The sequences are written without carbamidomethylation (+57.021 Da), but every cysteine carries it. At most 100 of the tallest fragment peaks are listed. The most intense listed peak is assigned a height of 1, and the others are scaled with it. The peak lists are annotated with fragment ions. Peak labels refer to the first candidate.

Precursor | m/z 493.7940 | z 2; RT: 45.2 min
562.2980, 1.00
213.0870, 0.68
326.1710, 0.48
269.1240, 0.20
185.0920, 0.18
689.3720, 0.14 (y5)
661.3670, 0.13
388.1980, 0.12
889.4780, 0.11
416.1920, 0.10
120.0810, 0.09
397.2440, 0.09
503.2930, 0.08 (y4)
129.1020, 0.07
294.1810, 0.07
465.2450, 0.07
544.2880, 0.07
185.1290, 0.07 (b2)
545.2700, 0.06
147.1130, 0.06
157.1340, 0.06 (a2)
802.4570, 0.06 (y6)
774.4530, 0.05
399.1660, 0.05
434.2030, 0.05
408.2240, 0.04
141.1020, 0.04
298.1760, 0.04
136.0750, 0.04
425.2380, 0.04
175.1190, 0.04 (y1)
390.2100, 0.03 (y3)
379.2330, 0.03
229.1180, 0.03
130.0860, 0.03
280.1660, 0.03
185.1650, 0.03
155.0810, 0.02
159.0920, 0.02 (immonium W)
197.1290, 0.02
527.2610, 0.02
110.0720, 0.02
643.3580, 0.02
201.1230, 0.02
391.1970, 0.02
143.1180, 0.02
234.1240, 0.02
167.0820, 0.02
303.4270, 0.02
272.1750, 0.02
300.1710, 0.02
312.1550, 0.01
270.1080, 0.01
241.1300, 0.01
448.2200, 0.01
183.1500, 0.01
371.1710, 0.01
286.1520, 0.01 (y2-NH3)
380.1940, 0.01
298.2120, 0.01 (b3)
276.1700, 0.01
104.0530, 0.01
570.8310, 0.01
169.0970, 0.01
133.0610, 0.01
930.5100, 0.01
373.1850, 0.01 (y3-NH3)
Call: ALIWLSQR
Confidence: 0.80
Competing matches: another sequence or form [0.20]
Neutral mass: 985.573 Da

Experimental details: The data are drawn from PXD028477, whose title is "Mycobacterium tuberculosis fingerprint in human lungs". Organisms in this study: Homo sapiens and Mycobacterium tuberculosis H37Rv. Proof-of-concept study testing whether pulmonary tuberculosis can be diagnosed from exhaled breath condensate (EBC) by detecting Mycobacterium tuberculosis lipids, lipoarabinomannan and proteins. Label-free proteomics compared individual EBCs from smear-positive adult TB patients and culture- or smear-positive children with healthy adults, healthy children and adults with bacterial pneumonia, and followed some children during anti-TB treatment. Conditions of this sample: material: exhaled breath condensate; extract: total protein, trypsin digest. Cleavage enzyme: trypsin. The instrument was Q Exactive HF-X.